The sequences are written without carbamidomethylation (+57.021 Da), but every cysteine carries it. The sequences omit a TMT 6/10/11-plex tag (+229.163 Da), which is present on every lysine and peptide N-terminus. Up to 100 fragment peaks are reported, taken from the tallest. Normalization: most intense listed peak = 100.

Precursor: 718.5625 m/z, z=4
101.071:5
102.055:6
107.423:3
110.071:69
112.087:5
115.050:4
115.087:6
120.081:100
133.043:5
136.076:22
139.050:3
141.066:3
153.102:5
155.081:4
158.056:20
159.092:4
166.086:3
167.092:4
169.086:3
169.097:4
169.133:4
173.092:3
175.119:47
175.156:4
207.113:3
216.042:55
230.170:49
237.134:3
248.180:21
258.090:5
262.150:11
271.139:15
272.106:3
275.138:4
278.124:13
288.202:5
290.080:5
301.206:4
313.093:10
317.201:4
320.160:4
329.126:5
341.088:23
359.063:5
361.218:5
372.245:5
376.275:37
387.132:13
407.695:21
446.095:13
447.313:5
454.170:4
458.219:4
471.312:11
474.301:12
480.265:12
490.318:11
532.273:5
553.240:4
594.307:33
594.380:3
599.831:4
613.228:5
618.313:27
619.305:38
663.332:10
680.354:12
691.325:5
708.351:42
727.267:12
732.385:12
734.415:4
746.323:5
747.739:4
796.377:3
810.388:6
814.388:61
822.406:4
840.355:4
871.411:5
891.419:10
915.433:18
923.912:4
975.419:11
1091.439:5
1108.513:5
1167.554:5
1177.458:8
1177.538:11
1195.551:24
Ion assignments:
175.12,y1 +R
532.27,y4 +EVE
619.31,y5 +S
732.39,y6 +I
975.42,y7 +Y[+79.9663]
1177.46,y9 +SD
317.20,b1 +S
480.27,b2 +Y
594.31,b3 +N
708.35,b4 +N
691.33,b4-NH3
680.35,a4
387.13,int(PCE)
446.10,int(SDY[+79.9663])
613.23,int(PPCEE)
727.27,int(PPCEEN)
102.06,Imm-E
112.09,Imm-R-NH3
120.08,Imm-F
133.04,Imm-C(cam)
136.08,Imm-Y
216.04,Imm-Y(ph)
230.17,whole tag
Proposed sequence: SYNNPPCEENLFSDY[+79.9663]ISEVER, 99%
Calculated monoisotopic mass: 2870.2309 Da; Mass error: -3.5 ppm; Share of listed intensity explained: 45%; Cleavages seen: 10 of 20; Neutral mass: 2870.221 Da; Order taken from the database: P5-F12, S13-D14, E18-E20

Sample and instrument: Sample: Mus musculus. Experimental condition: method: TMT labelled, phosphopeptide enrichment, LC-MS/MS; extract: phosphotyrosine enrichment. Digest: trypsin. The spectra were recorded with HCD fragmentation.